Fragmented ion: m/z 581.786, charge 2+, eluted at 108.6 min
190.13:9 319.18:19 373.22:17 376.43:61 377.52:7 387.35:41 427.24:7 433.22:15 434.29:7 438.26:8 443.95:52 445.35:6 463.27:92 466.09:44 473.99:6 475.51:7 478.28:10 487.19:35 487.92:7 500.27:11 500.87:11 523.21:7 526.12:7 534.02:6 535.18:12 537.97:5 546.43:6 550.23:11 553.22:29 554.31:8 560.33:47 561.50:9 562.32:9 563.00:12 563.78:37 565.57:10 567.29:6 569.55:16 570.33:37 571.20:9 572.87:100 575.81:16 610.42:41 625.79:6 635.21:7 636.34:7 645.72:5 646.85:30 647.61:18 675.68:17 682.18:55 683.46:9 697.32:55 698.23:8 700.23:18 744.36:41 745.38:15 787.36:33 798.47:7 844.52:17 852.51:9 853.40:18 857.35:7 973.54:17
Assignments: 376.43 y1 +K(tmt) | 463.27 y2 +S | 610.42 y3 +F | 697.32 y4 +S | 844.52 y5 +F | 973.54 y6 +E | 487.19 y6++ | 190.13 b1 +(ac)-M(ox) | 319.18 b2 +E | 466.09 b3 +F | 553.22 b4 +S | 700.23 b5 +F | 787.36 b6 +S | 445.35 y2-H2O | 535.18 b4-H2O | 682.18 b5-H2O | 438.26 a3 | 572.87 prec-H2O++ | 377.52 y1 isotope | 554.31 b4 isotope | 698.23 y4 isotope
Leading candidate: (ac)-M(ox)EFSFSK(tmt)
Match confidence: 0.99
Explained intensity: 51%

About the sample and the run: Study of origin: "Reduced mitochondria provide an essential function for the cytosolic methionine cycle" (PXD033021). The sample was obtained from Paratrimastix pyriformis. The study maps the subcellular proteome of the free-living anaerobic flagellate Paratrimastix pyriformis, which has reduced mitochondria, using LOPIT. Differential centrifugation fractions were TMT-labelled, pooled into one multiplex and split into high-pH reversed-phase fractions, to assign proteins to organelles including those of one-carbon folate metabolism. Sample conditions: material: cells; tmt channels: differential centrifugation subcellular fractions (LOPIT). Proteins were proteolysed with trypsin. These are CID spectra acquired on Orbitrap Fusion. Fragment tolerance: 0.5 m/z.